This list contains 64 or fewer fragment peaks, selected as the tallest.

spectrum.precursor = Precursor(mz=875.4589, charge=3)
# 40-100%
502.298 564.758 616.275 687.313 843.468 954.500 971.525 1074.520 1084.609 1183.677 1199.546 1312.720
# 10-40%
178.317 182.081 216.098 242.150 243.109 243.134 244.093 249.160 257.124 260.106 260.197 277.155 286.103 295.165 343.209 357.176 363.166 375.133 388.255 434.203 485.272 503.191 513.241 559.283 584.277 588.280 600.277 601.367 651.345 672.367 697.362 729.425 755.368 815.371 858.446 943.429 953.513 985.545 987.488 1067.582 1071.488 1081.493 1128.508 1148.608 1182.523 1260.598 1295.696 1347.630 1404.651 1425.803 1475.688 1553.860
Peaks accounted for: y2+ (260.197), y3+ (388.255), y4+ (502.298), y5+ (601.367), y6+ (729.425), y7+ (843.468), y8+ (971.525), y9+ (1084.609), y10+ (1183.677), y11+ (1312.720), y12+ (1425.803), y14+ (1553.860), b2+ (260.106), b3+ (375.133), b4+ (503.191), b5+ (616.275), b6+ (687.313), b7+ (815.371), b8+ (943.429), b9+ (1071.488), b10+ (1128.508), b11+ (1199.546), y4-NH3+ (485.272), y8-NH3+ (954.500), y9-NH3+ (1067.582), y11-NH3+ (1295.696), b11-NH3+ (1182.523), a5+ (588.280), internal QD-CO (216.098), internal QL (242.150), internal QN (243.109), internal IE (243.134), internal QD (244.093), internal QQ (257.124), internal DQL (357.176)
Top hit: MQDQLAQQQGAIEVLQNQVNQLK
Confidence in the match: about even, 45%
Other possibilities: MQDQIAQQQGAIEVLQNQVNQLK (about even, 45%)
The sequence fits with Ile and with Leu.

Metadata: Experimental condition: organism: Homo sapiens; method: Orbitrap Fusion Lumos, trypsin digest, EThcD. Proteolytic enzyme: trypsin. For these spectra the fragmentation method was HCD.